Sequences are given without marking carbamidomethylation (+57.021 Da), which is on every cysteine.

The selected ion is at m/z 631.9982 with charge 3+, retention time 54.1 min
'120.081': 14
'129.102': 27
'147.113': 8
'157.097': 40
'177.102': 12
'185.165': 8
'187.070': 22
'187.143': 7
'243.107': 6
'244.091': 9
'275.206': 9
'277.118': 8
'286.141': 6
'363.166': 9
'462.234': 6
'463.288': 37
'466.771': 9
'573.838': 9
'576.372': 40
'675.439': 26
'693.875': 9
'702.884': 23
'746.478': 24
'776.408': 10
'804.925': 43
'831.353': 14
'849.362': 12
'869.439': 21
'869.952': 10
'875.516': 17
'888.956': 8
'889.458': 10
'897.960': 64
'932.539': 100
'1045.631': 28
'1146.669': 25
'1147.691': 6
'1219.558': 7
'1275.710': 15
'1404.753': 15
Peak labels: y1 147.113, y2 275.206, y4 463.288, y5 576.372, y6 675.439, y7 746.478, y8 875.516, y9 932.539, y9(2+) 466.771, y10 1045.631, y11 1146.669, y11(2+) 573.838, y12 1275.710, y13 1404.753, y13(2+) 702.884, y14(2+) 776.408, y15(2+) 804.925, y16(2+) 869.439, y17(2+) 897.960, b2 157.097, b3 286.141, b8 849.362, b12 1219.558, y13-18(2+) 693.875, y17-18(2+) 888.956, y17-17(2+) 889.458, b8-18 831.353, a2 129.102, internal-GE 187.070, internal-GEG 244.091, internal-FE 277.118, Imm-F 120.081
Interpretation: VGEGFEETLGEAVISTKK
ID confidence: 0.50
Alternatives: VGEGFEETLGEAVLSTKK (0.50)
Leucine and isoleucine cannot be told apart here.
Observed mass: 1892.973 Da

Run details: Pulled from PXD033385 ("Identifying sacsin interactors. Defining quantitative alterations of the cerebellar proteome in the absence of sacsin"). Species in the dataset: Homo sapiens and Mus musculus. Experimental condition: strain: C57BL/6; material: cerebellum; genotype: wild type; extract: whole tissue lysate (8 M urea); method: Orbitrap Exploris 480. Digestion enzyme: trypsin. Precursors were fragmented using HCD.